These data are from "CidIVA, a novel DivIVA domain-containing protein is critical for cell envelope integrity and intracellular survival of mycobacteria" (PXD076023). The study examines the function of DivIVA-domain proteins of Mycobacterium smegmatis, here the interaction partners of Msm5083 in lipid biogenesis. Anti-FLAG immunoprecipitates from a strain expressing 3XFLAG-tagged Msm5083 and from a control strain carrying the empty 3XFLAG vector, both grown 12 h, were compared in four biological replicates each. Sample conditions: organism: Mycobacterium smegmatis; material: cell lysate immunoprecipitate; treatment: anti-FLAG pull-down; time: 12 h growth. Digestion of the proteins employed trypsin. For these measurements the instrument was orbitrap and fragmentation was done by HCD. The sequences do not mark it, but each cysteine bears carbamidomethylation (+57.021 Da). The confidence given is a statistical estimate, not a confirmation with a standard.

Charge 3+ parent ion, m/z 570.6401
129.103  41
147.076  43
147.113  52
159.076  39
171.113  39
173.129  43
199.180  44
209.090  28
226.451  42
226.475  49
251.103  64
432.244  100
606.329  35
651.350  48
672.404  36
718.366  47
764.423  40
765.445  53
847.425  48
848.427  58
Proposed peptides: {"IHAVTELVEGQTPSTK": 0.90}
Mods: none
Elemental formula: C74H124N20O26
Calculated mass: 1708.8996 Da
Mass error: -0.6 ppm
Explained intensity: 40%
Residues the ladder does not order: I1-E6, G10-T12, P13-T15
Peaks accounted for: 432.24 (y4) | 147.11 (y1) | 847.43 (y8) | 651.35 (b6) | 718.37 (y7) | 129.10 (y1-H2O) | 764.42 (b7)